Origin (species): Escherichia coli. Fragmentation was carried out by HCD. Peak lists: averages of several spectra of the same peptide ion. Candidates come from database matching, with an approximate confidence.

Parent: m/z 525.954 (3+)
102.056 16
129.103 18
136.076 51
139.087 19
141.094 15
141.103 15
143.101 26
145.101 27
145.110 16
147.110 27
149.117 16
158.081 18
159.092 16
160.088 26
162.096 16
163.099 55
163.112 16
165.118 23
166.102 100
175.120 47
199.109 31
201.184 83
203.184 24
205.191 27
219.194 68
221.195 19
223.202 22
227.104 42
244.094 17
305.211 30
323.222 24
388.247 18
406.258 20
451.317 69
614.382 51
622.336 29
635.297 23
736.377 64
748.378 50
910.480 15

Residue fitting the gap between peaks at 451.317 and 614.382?
gap=163.065; residue=tyrosine (Y); residue mass=163.063

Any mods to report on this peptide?
Yes. Reportable: an iTRAQ 8-plex tag on the N-terminus and an iTRAQ 8-plex tag on K8.

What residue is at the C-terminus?
Lysine (K).

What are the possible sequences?
[+304.2054]-TSENPEYK[+304.2054] [confident]

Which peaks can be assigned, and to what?
102.056: Imm-E
136.076: Imm-Y
305.211: cleaved tag
406.258: b1
451.317: y1
614.382: y2
622.336: b3
736.377: b4